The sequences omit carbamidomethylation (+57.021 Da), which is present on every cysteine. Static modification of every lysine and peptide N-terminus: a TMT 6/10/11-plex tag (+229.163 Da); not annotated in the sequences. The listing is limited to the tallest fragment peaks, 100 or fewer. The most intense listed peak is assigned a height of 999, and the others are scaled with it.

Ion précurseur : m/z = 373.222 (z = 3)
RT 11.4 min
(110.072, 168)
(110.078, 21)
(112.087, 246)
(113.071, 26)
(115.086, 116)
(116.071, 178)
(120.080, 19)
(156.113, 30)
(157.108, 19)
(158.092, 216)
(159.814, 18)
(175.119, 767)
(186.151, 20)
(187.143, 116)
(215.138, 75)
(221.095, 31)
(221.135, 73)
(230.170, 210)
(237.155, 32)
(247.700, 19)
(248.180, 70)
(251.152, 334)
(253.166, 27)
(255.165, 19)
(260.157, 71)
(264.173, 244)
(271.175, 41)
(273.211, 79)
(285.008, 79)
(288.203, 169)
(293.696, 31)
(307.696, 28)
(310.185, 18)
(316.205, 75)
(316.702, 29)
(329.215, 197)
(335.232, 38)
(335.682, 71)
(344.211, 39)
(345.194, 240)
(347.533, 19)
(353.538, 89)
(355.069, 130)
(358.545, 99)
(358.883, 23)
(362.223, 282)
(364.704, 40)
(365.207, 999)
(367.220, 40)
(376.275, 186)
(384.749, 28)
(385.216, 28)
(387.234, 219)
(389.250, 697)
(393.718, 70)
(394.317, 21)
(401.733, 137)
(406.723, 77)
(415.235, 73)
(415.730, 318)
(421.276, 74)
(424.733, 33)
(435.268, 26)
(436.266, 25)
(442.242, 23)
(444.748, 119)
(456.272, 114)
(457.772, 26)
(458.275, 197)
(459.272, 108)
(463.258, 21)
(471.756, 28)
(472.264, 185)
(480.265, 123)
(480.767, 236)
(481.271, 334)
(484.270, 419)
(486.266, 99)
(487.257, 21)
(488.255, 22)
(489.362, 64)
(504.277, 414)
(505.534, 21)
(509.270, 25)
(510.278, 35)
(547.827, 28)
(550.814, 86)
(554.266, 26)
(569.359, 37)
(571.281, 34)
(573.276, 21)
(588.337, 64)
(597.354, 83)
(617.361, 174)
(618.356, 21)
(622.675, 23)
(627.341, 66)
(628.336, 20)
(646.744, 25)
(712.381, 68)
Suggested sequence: DRLDTLR - 99%
Modifications: only the fixed ones; Chemical formula: C44[13C]4H85N14[15N]O15; Theoretical neutral mass: 1116.6454 Da; Explained intensity: 53%; Bond coverage: 6 of 6; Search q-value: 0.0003; Neutral mass: 1116.644 Da; Stretches of unproven order: none
What each peak is:
mz,ion
112.087,imm. R-NH3
157.108,y1-H2O
158.092,y1-NH3
175.119,y1
187.143,internal TL-CO
215.138,internal TL
230.170,tag ion
251.152,b2++
271.175,y2-NH3
288.203,y2
307.696,b3++
345.194,b1
365.207,b4++
367.220,parent-H2O+++
385.216,internal RLD
387.234,y6++
389.250,y3
406.723,b5-H2O++
415.730,b5++
484.270,b2-NH3
486.266,y4-H2O
504.277,y4
597.354,b3-NH3
617.361,y5
712.381,b4-NH3

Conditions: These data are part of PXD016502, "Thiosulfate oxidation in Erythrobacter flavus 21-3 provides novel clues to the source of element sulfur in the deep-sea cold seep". This one is from Qipengyuania flava. Experimental condition: strain: 21-3; genome: CP032228; material: cells; genotype: wild type; medium: 2216E marine broth in artificial seawater. Digestion enzyme: trypsin. MS2 spectra: HCD, acquired on Q Exactive Plus.